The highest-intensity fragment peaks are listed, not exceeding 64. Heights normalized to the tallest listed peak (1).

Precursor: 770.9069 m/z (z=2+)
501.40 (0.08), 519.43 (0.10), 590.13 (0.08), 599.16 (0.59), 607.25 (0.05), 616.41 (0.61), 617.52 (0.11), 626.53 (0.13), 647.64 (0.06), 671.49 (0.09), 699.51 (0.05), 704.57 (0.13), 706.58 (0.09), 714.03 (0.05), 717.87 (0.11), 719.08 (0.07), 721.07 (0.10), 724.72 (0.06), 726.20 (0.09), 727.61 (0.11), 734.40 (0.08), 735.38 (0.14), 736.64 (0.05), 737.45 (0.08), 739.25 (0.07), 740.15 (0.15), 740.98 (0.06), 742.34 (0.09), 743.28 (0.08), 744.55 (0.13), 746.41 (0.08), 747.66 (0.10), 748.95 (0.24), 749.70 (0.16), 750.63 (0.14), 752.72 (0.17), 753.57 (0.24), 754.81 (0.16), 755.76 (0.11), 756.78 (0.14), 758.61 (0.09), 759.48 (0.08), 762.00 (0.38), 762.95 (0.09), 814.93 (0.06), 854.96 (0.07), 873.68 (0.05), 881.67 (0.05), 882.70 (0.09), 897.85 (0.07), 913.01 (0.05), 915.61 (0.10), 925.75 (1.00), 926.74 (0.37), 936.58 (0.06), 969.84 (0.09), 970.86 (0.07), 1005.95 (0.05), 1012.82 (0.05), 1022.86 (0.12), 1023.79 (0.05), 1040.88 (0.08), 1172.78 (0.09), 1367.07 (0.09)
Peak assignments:
y6 626.53
y7 727.61
y9 925.75
y11²⁺ 599.16
b5 501.40
b6 616.41
b9 915.61
y12-H2O²⁺ 647.64
precursor-H2O²⁺ 762.00
b6+i 617.52
y9+i 926.74
Possible identities:
1) SAADRDPTTPAGIIR [98%]
Modifications: none
Chemical formula: C64H109N21O23
Calculated monoisotopic mass: 1539.8005 Da
Bond coverage: 5 of 14
Precursor neutral mass: 1539.799 Da
Stretches of unproven order: S1-D4, P7-T8, P10-R15

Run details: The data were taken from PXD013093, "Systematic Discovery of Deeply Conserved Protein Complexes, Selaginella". Taxonomy: Selaginella moellendorffii. Recorded for this sample: run type: fraction series; material: green tissue; extract: native protein extract, size exclusion chromatography; fraction: SEC fraction 26. Digestion of the proteins employed trypsin. Instrument of acquisition: Orbitrap Fusion Lumos. MS2 resolution: low (0.5 m/z tolerance).